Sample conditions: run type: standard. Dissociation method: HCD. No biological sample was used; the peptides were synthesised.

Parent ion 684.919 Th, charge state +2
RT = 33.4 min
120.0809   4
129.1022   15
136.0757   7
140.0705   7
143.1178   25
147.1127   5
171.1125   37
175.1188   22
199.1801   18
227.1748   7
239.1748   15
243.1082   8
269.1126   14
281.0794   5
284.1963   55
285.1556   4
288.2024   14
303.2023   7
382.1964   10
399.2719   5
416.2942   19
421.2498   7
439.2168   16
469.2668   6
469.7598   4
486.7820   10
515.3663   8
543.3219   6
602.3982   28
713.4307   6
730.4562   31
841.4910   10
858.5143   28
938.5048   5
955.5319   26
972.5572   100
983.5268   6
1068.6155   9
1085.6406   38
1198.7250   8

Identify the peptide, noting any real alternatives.
GLLINQQSVKLR, probability 99%

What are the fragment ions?
143.1178 is a2; 171.1125 is b2; 175.1188 is y1; 199.1801 is int LL-CO; 227.1748 is int LL; 243.1082 is int NQ; 284.1963 is b3; 288.2024 is y2; 399.2719 is y3-NH3; 416.2942 is y3; 421.2498 is y7-NH3²⁺; 486.7820 is y8²⁺; 515.3663 is y4; 543.3219 is y9²⁺; 602.3982 is y5; 713.4307 is y6-NH3; 730.4562 is y6; 841.4910 is y7-NH3; 858.5143 is y7; 955.5319 is y8-NH3; 972.5572 is y8; 1068.6155 is y9-NH3; 1085.6406 is y9; 1198.7250 is y10